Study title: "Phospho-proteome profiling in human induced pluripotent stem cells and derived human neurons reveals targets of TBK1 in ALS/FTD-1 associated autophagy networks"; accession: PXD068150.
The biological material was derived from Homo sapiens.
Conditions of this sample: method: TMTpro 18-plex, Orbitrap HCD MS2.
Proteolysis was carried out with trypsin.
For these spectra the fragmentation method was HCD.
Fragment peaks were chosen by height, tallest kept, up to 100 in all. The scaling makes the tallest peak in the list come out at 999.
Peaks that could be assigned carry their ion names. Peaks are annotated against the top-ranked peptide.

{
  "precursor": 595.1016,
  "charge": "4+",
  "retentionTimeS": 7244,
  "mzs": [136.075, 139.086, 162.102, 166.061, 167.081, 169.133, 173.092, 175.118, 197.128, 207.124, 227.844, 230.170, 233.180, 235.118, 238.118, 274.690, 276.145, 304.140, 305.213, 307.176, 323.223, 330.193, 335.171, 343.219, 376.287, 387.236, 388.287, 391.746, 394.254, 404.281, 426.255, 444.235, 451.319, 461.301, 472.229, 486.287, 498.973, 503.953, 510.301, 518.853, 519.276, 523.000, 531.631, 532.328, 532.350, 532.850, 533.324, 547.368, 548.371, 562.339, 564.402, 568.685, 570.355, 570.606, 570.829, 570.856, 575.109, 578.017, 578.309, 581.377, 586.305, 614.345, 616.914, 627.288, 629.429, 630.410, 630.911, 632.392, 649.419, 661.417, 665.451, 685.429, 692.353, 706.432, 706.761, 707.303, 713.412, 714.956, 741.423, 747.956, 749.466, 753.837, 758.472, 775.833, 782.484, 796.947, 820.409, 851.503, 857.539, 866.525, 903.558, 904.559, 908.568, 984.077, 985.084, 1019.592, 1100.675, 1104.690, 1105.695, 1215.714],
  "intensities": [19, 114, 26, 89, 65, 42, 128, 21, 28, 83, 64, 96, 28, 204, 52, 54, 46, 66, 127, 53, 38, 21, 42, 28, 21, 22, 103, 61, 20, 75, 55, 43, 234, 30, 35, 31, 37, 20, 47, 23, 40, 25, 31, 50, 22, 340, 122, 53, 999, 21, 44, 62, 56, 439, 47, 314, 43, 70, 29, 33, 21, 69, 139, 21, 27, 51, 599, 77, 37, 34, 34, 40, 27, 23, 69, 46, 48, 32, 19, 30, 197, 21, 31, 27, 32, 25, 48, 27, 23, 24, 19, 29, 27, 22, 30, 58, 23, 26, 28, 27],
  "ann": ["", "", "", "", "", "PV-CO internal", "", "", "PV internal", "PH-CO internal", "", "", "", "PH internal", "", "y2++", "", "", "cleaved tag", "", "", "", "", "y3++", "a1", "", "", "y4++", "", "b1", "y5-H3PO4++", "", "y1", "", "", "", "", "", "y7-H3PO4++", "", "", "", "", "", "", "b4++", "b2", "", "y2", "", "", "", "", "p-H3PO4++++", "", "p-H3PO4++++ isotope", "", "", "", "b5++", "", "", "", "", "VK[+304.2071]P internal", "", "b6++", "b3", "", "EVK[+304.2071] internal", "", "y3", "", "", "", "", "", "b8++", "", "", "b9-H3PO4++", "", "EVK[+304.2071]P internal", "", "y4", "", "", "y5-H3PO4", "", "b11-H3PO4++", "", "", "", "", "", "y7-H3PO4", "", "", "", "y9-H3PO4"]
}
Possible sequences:
- [+304.2071]-VEVK[+304.2071]PVPAS[+79.9663]PHPK[+304.2071]	high
Precursor error: +0.9 ppm; Observed mass: 2376.377 Da